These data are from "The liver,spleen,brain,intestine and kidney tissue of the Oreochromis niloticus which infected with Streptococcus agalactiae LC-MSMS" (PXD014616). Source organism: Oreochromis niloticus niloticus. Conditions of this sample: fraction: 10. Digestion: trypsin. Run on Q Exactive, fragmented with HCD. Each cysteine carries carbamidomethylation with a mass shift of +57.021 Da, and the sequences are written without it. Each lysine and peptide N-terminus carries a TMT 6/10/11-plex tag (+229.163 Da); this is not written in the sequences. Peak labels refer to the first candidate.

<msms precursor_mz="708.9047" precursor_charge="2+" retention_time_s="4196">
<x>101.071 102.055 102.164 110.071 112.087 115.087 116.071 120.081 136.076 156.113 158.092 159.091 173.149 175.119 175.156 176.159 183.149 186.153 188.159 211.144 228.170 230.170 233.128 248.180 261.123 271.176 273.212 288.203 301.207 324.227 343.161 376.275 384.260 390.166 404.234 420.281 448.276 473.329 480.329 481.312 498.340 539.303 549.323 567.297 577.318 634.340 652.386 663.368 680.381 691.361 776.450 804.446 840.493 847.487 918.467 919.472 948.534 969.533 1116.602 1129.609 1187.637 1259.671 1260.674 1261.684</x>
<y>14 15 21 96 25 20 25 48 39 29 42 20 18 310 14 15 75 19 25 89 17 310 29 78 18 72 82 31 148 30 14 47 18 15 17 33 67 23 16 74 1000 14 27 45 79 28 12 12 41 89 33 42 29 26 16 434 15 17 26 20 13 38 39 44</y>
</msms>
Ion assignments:
y1 +R	175.119
y2 +L	288.203
y4 +PL	498.340
y8	840.493
y9 +E	969.533
y10 +F	1116.602
b1 +A	301.207
b2 +F	448.276
b3 +E	577.318
b4 +G	634.340
b5 +G	691.361
b6 +I	804.446
b7 +D	919.472
b9 +PL	1129.609
y1-NH3	158.092
y2-NH3	271.176
y3-NH3	384.260
y4-H2O	480.329
y4-NH3	481.312
a1	273.212
a2	420.281
a3	549.323
a5	663.368
a6	776.450
int PL-CO	183.149
int PL	211.144
int PLL	324.227
int GGID	343.161
imm E	102.055
imm R-NH3	112.087
imm F	120.081
intact tag	230.170
Ranked matches:
1. AFEGGIDPLLR 99%
Modified residues: only the fixed ones; Calculated monoisotopic mass: 1415.7976 Da; Intensity explained: 79%; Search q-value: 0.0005; Neutral mass: 1415.795 Da; Stretches of unproven order: P8-L9